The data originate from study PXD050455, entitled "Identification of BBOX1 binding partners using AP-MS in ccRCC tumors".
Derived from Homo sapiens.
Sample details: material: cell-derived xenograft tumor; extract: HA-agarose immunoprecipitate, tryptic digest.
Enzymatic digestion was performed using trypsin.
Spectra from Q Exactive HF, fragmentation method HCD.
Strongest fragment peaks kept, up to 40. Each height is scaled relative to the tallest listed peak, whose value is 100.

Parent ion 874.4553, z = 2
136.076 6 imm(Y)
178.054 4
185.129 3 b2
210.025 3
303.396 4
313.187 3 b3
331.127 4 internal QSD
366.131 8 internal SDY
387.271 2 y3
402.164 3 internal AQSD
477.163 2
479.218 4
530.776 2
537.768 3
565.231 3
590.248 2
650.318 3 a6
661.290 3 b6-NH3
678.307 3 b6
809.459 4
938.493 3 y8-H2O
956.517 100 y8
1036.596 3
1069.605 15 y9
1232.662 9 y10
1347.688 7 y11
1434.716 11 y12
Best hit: IAQSDYIPTQQDVLR via the M+1 peak (fairly high, 90%)
Mods: none; Bonds covered: 7 of 14; Precursor neutral mass: 1746.896 Da (M+1 peak)